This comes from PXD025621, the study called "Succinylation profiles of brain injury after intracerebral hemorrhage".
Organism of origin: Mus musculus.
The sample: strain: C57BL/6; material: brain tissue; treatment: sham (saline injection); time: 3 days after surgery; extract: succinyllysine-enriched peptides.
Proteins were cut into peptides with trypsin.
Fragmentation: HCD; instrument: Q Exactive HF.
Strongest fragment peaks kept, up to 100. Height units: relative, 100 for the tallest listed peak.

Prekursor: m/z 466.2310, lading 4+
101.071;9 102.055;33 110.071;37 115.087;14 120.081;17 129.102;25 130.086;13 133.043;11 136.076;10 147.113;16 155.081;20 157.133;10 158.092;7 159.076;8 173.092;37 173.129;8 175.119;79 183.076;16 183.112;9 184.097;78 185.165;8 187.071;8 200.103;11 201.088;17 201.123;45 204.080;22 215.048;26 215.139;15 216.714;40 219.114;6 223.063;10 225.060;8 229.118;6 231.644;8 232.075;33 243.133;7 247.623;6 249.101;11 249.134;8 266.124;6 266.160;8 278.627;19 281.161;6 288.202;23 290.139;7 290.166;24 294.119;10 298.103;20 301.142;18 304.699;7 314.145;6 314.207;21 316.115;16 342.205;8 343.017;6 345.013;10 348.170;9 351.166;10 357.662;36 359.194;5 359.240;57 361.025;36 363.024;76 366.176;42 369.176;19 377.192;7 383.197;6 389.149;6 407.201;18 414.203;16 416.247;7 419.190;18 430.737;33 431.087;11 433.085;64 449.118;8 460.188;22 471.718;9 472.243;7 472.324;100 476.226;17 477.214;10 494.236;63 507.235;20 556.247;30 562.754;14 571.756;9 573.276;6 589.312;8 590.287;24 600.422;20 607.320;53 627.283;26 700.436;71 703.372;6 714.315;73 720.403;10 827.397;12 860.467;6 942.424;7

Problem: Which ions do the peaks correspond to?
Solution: 175.119 = y1 +R; 419.190 = y3 +ED; 556.247 = y4 +H; 278.627 = y4 2+; 627.283 = y5 +A; 314.145 = y5 2+; 714.315 = y6 +S; 357.662 = y6 2+; 827.397 = y7 +I; 414.203 = y7 2+; 942.424 = y8 +D; 471.718 = y8 2+; 507.235 = y9 2+ +A; 571.756 = y10 2+ +E; 366.176 = b2 +K[Succinyl]H; 494.236 = b3 +Q; 247.623 = b3 2+; 607.320 = b4 +L; 720.403 = b5 +L; 158.092 = y1-NH3; 562.754 = y10-H2O 2+; 348.170 = b2-H2O; 476.226 = b3-H2O; 589.312 = b4-H2O; 590.287 = b4-NH3; 703.372 = b5-NH3; 201.123 = a1; 298.103 = int(EAD-H2O); 316.115 = int(EAD); 101.071 = imm. Q; 102.055 = imm. E; 110.071 = imm. H

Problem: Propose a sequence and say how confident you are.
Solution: K[Succinyl]HQLLEADISAHEDR
P(correct): 99%

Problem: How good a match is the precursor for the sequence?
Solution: -0.9 ppm, based on a calculated m/z of 466.2314.

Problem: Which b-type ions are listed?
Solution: b2, b3, b4 and b5.

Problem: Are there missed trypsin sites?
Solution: No, none.